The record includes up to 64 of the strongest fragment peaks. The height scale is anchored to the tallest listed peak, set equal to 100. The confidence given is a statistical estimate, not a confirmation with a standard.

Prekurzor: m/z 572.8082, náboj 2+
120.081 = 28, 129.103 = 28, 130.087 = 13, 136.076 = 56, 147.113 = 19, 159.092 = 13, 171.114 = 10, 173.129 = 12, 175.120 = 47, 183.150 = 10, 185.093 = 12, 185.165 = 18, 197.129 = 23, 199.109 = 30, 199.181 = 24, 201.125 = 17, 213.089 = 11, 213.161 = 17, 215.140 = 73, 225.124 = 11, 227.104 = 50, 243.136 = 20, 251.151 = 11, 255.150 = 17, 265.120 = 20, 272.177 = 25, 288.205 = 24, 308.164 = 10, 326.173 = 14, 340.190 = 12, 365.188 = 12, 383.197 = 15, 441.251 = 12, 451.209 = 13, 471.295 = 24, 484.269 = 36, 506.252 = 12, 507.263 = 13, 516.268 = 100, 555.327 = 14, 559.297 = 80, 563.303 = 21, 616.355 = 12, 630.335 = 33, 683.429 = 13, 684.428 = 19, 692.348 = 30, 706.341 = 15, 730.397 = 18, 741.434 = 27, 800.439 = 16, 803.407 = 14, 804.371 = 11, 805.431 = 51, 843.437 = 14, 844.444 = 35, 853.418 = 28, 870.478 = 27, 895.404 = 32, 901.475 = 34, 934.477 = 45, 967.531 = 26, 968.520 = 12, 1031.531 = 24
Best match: IPELEQM[Oxidation]IR
How sure: 99%
Other contenders: -
PTMs: oxidation on M7; Precursor mass error: +5.3 ppm; Matched intensity: 31%; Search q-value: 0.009; Residues whose order the peaks leave open: Q6-M7
Fragment assignments: {"175.12": "y1+", "183.15": "a2+", "288.21": "y2+", "340.19": "b3+", "484.27": "y8-CH4SO++", "507.26": "y8-H2O++", "516.27": "y8++", "563.30": "y4+", "692.35": "y5+", "741.43": "y6-CH4SO+", "805.43": "y6+", "870.48": "y7-CH4SO+", "934.48": "y7+", "967.53": "y8-CH4SO+", "1031.53": "y8+"}

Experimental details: Proteins were proteolysed with trypsin. The mass spectrometer was Orbitrap Fusion Lumos.